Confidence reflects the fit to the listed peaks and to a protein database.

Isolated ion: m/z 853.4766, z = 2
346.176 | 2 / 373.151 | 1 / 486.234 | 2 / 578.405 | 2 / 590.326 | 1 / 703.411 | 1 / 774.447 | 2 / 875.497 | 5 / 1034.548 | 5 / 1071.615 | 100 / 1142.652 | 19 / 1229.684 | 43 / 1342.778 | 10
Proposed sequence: YSLLSAPVTALAATATR, probability 99%
Formula: C76H128N20O24 | Precursor error: -1.4 ppm | Intensity explained: 95% | Cleavages seen: 8 of 16 | Taxon: Clavibacter nebraskensis | Neutral mass: 1704.939 Da | Order not shown by the fragments: Y1-L3, P7-V8, A12-R17
Peak labels: b3-H2O = 346.176, y6 = 590.326, y7 = 703.411, y8 = 774.447, y9 = 875.497, y11 = 1071.615, y12 = 1142.652, y13 = 1229.684, y14 = 1342.778

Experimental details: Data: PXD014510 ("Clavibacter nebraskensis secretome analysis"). The sample was prepared from Clavibacter nebraskensis NCPPB 2581. Conditions of this sample: material: bacterial secretome; strain: DOAB232 (weakly aggressive); medium: tomato xylem sap (non-host). Digested with trypsin. What were the spectra measured on? Q Exactive.